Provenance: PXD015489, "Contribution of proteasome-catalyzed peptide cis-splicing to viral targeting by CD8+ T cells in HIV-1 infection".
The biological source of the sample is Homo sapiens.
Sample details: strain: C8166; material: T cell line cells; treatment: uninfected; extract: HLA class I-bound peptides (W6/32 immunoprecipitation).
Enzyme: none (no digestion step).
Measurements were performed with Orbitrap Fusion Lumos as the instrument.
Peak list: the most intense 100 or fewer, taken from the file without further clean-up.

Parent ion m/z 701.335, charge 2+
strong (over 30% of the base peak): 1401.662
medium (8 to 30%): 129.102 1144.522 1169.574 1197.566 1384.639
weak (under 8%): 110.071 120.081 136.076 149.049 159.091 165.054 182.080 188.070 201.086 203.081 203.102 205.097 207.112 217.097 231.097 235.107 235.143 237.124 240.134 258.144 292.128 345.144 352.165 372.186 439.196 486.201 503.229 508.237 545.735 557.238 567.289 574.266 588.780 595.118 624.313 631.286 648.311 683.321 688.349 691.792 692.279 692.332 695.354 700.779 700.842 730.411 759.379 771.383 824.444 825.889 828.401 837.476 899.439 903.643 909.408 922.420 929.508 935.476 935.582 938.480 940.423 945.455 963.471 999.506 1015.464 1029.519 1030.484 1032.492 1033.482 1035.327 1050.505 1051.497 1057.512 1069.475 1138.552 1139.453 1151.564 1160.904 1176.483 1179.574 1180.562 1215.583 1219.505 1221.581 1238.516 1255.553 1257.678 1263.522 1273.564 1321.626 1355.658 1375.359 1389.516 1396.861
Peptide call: KENMAGKGFSFW (very high)
Modified residues: none | Elemental formula: C65H92N16O17S | Calculated monoisotopic mass: 1400.6547 Da | Matched intensity: 63% | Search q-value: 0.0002 | From protein: Signal transducer and activator of transcription 3 (STAT3, P40763) | Residues: 551-562 | Protein's organism: Homo sapiens
Fragment assignments: 120.081 (Imm-F), 159.091 (Imm-W), 205.097 (y1), 240.134 (b2-H2O), 258.144 (b2), 292.128 (GFS internal), 352.165 (y2), 372.186 (b3), 439.196 (y3), 486.201 (b4-NH3), 503.229 (b4), 557.238 (b5-NH3), 574.266 (b5), 631.286 (b6), 692.332 (precursor-H2O++), 759.379 (b7), 771.383 (y6), 828.401 (y7), 899.439 (y8), 935.476 (a9), 945.455 (b9-H2O), 963.471 (b9), 1030.484 (y9), 1032.492 (b10-H2O), 1033.482 (b10-NH3), 1050.505 (b10), 1144.522 (y10), 1169.574 (a11), 1197.566 (b11), 1255.553 (y11-H2O), 1273.564 (y11), 1401.662 (precursor)